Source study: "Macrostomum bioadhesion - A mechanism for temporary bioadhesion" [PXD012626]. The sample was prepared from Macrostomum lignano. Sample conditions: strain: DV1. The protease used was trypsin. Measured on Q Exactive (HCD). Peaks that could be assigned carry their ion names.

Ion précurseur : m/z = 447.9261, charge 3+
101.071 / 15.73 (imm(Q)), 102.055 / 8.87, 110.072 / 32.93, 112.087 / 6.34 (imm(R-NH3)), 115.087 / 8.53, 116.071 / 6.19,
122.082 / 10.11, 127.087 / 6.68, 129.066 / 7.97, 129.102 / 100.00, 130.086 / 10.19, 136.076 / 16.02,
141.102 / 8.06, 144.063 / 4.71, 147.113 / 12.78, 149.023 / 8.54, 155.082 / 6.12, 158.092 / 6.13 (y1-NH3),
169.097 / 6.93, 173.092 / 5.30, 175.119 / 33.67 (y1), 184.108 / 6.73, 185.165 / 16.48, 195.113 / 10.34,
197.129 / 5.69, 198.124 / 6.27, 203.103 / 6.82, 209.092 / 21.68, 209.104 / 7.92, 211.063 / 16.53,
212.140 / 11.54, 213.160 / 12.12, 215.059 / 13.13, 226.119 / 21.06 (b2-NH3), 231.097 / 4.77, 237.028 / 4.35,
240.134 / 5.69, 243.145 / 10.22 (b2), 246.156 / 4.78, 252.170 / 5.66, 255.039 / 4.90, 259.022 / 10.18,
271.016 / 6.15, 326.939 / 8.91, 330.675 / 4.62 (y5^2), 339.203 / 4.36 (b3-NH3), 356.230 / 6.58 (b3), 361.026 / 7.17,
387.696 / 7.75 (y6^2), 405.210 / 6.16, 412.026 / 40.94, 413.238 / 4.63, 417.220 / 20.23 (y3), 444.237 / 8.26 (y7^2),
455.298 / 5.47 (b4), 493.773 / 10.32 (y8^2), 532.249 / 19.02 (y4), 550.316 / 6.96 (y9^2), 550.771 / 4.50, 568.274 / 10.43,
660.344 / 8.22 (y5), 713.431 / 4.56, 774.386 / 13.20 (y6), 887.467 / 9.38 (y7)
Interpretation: NKIVINKDQNR
Conf.: 0.99
Modifications: none
Theoretical neutral mass: 1340.7524 Da
Precursor mass error: +3.0 ppm
Intensity explained: 29%
Cleavages seen: 8 of 10
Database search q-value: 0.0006
Measured neutral mass: 1340.756 Da
Stretches of unproven order: N1-K2, Q9-N10